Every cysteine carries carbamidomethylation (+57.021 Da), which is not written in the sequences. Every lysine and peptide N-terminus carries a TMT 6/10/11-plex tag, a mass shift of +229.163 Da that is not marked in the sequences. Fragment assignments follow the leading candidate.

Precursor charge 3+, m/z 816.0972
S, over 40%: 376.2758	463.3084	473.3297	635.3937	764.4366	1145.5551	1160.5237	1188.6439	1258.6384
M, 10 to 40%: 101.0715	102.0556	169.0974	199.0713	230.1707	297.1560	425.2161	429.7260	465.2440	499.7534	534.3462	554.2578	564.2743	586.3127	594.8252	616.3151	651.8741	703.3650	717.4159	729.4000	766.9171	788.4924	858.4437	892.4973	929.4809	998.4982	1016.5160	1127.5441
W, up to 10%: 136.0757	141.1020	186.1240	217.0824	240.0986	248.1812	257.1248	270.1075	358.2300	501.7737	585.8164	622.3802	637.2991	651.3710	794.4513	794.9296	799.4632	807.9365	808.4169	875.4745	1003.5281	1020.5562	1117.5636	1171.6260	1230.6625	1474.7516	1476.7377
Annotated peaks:
376.2758 y1 +K
463.3084 y2 +S
534.3462 y3 +A
635.3937 y4 +T
764.4366 y5 +E
892.4973 y6 +Q
1020.5562 y7 +Q
1188.6439 y9 +PA
594.8252 y9^2
651.3710 y10^2 +L
794.9296 y13^2 +ASE
616.3151 b4
729.4000 b5 +L
858.4437 b6 +E
929.4809 b7 +A
1016.5160 b8 +S
1145.5551 b9 +E
1258.6384 b10 +L
875.4745 y6-17
1003.5281 y7-17
501.7737 y7-18^2
1171.6260 y9-17
585.8164 y9-18^2
586.3127 y9-17^2
998.4982 b8-18
1127.5441 b9-18
1117.5636 a9
141.1020 PA-28 internal
169.0974 PA internal
199.0713 SE-18 internal
217.0824 SE internal
257.1248 QQ internal
297.1560 PAQ internal
425.2161 PAQQ internal
554.2578 PAQQE internal
101.0715 imm Q
102.0556 imm E
230.1707 intact tag
Sequences that fit:
1. PSSDLEASELPAQQETASK 99%
Mods: only the fixed ones | Precursor mass error: +2.3 ppm | Matched intensity: 68% | Bonds covered: 14 of 18 | Protein's organism: Rattus norvegicus | Observed mass: 2445.270 Da | Stretches of unproven order: P1-D4, P11-A12

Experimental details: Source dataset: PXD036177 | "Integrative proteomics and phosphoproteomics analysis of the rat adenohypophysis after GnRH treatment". The sample was sourced from Rattus norvegicus. Recorded for this sample: material: adenohypophysis; multiplexed conditions: negative control and GnRH (gonadorelin) treated. The peptides result from digestion with trypsin. MS2 spectra: HCD, acquired on Q Exactive HF.